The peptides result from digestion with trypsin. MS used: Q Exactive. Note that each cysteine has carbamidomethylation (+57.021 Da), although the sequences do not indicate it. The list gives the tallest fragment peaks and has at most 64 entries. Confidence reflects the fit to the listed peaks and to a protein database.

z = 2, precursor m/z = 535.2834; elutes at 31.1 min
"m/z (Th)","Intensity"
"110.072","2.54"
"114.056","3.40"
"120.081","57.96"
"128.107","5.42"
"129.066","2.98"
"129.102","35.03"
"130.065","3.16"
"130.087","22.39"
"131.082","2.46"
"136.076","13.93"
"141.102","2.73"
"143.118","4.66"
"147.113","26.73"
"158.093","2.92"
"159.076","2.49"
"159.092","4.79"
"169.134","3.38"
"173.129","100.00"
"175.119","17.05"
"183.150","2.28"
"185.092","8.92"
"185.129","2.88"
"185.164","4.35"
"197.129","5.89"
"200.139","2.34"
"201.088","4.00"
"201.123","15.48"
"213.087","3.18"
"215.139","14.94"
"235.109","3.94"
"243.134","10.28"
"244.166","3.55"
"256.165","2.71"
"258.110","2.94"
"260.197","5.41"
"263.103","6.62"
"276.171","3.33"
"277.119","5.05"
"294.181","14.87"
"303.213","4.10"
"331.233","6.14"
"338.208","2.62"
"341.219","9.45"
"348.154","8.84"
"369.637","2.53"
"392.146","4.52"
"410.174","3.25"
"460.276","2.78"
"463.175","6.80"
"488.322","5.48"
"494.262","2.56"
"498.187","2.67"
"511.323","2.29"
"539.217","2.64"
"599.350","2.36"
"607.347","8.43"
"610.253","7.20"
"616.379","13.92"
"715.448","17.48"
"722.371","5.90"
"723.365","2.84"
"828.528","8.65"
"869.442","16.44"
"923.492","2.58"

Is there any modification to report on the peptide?
No, nothing to report.

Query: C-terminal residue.
It is lysine (K).

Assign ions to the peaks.
y1 +K = 147.11, y2 +I = 260.20, y3 +A = 331.23, y4 +E = 460.28, y5 +F = 607.35, y6 +D = 722.37, y7 +F = 869.44, b2 +SI = 201.12, y1-H2O = 129.10, y1-NH3 = 130.09, a2 = 173.13, AI internal = 185.13, EA internal = 201.09, FD-CO internal = 235.11, FD internal = 263.10, FE internal = 277.12, FEA internal = 348.15, DFE internal = 392.15, FDF internal = 410.17, FDFE internal = 539.22, imm. F = 120.08

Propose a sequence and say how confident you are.
SIFDFEAIK (prob. 99%)

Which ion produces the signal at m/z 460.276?
The m/z 460.276 peak is y4, meaning the last 4 residues (EAIK), charge 1+.